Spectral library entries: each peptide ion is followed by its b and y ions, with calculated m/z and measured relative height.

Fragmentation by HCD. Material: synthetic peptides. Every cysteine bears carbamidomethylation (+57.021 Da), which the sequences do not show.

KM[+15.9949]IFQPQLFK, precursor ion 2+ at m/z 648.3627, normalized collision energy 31
147.113 26 y1
276.138 23 b2
294.181 47 y2
332.678 2 b5 2+
381.204 4 b6 2+
389.222 15 b3
407.265 19 y3
445.234 9 b7 2+
501.776 4 b8 2+
535.324 4 y4
536.290 6 b4
584.315 5 y9 2+
632.377 100 y5
664.349 37 b5
760.435 11 y6
761.401 8 b6
889.460 19 b7
907.504 54 y7
1002.544 18 b8
1020.588 66 y8
1149.613 6 b9
1167.623 26 y9

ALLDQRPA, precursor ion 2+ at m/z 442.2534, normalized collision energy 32
185.128 29 b2
187.108 9 y2
298.213 1 b3
343.209 5 y3
350.193 3 y6 2+
471.267 100 y4
541.298 2 b5
586.294 74 y5
697.399 1 b6
699.378 97 y6
812.462 4 y7

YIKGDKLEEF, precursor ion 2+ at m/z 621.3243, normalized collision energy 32
166.086 37 y1
277.155 20 b2
295.129 5 y2
405.250 2 b3
424.171 2 y3
462.271 3 b4
483.251 59 y8 2+
537.255 2 y4
538.785 13 b9 2+
539.793 11 y9 2+
577.298 7 b5
665.350 8 y5
705.393 6 b6
780.377 5 y6
837.399 48 y7
947.520 20 b8
965.494 100 y8
1076.562 7 b9
1078.578 5 y9

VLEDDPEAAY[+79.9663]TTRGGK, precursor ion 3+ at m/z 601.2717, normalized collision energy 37
147.113 6 y1
204.134 3 y2
213.160 26 b2
261.156 9 y3
342.202 2 b3
417.257 5 y4
431.695 3 y7 2+
457.229 2 b4
467.213 10 y8 2+
502.732 16 y9 2+
518.305 11 y5
567.253 6 y10 2+
572.256 3 b5
615.779 100 y11 2+
619.352 24 y6
673.293 11 y12 2+
730.806 5 y13 2+
795.328 4 y14 2+
798.352 2 b7
851.870 3 y15 2+
862.382 36 y7
933.419 50 y8
1004.456 59 y9
1133.499 13 y10
1230.551 20 y11
1345.578 2 y12
1460.605 2 y13